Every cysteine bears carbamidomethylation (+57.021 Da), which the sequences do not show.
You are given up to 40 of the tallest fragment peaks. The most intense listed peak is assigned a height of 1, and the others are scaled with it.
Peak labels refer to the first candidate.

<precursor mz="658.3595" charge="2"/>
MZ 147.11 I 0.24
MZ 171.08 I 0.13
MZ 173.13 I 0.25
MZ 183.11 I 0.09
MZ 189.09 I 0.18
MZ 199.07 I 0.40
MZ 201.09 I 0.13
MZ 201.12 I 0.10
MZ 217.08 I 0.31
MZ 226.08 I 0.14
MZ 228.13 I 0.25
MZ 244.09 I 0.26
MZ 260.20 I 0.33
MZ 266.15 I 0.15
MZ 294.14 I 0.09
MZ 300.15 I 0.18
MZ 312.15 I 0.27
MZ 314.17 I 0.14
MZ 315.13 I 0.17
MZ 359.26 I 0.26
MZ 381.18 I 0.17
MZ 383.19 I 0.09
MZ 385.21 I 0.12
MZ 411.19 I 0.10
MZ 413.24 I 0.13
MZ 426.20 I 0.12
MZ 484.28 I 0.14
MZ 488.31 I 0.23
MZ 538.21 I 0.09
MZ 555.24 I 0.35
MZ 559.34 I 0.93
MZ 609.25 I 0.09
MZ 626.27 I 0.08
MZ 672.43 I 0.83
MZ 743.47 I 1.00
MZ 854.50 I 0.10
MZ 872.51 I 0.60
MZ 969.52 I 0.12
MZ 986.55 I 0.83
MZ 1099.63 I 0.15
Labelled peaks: 147.11 y1, 260.20 y2, 359.26 y3, 488.31 y4, 559.34 y5, 672.43 y6, 743.47 y7, 872.51 y8, 986.55 y9, 1099.63 y10, 217.08 b2, 854.50 y8-H2O, 969.52 y9-NH3, 199.07 b2-H2O, 312.15 b3-H2O, 426.20 b4-H2O, 555.24 b5-H2O, 626.27 b6-H2O, 189.09 a2, 173.13 int SL-CO, 183.11 int SL-H2O, 201.09 int EA, 201.12 int SL, 226.08 int NE-H2O, 228.13 int LN, 244.09 int NE, 300.15 int AEV, 314.17 int EAI, 315.13 int NEA, 385.21 int EAIA, 413.24 int IAEV
Top candidate: ESLNEAIAEVLK, 99%
Share of listed intensity explained: 90%; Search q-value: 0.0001; Protein: Large ribosomal subunit protein uL1 (rpl-10a, Q9N4I4); Residues: 7-18; Protein's organism: Caenorhabditis elegans

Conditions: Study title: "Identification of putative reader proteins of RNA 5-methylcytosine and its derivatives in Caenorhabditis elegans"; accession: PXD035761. Derived from Caenorhabditis elegans. Digestion enzyme: trypsin. Data were collected on Q Exactive. Peaks come from MaxQuant's processed lists, in which most multiply charged fragments are given as 1+.